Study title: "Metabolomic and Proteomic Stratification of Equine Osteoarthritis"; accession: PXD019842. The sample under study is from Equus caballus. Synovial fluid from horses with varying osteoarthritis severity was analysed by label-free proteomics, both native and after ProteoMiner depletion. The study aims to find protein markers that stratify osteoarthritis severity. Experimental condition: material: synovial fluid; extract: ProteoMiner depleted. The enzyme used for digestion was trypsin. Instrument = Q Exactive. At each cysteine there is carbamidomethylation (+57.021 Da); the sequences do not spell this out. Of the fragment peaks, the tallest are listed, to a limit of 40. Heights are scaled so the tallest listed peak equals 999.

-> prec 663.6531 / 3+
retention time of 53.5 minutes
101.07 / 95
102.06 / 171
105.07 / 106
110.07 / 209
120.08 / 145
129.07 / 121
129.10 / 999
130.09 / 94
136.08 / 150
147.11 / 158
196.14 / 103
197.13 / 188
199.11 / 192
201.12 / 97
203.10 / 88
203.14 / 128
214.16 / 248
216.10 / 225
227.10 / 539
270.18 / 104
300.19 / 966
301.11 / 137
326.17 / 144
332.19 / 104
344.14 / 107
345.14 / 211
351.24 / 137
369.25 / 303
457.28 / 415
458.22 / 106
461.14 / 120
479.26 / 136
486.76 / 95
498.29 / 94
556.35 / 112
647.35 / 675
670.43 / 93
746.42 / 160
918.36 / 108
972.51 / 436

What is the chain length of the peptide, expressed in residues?
It has 18 residues.

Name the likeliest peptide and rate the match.
* SQELCGNEVPEVPAFGQK (high, 99%)

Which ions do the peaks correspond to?
imm Q 101.07
imm E 102.06
imm F 120.08
y(1)-H2O 129.10
y(1)-NH3 130.09
y(1) 147.11
b(2) 216.10
int(GNE) 301.11
int(EVP) 326.17
y(3) 332.19
b(3) 345.14
b(4) 458.22
int(CGNE) 461.14
y(4) 479.26
y(9)++ 486.76
y(6) 647.35
y(7) 746.42
b(8) 918.36
y(9) 972.51

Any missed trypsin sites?
Zero missed sites.

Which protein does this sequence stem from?
Pregnancy zone protein (LOC100061763, F6REX3), residues 885 to 902.